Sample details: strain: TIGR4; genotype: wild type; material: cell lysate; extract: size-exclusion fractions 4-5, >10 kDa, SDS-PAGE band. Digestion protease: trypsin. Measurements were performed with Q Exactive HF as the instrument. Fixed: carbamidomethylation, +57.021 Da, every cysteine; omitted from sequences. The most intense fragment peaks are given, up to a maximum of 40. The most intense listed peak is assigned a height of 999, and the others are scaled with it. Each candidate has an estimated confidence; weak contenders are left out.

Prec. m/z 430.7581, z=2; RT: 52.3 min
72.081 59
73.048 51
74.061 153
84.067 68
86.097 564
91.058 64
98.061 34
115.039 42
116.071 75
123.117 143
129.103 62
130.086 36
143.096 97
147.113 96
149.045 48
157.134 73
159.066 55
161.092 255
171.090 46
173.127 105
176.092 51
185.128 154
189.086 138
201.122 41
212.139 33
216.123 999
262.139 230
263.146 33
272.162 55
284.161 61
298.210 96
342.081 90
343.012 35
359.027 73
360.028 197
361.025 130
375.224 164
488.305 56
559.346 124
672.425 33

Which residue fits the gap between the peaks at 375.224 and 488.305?
The separation is 113.081, consistent with leucine or isoleucine (L/I) at residue mass 113.084.

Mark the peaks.
147.11 = y1 +K | 262.14 = y2 +D | 375.22 = y3 +I | 488.31 = y4 +I | 559.35 = y5 +A | 672.43 = y6 +I | 189.09 = b2 +TS | 129.10 = y1-H2O | 130.09 = y1-NH3 | 284.16 = b3-H2O | 74.06 = a1 | 161.09 = a2 | 272.16 = internal-SIA | 298.21 = internal-IAI | 86.10 = imm(L/I)

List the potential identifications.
{"TSIAIIDK": "99%"}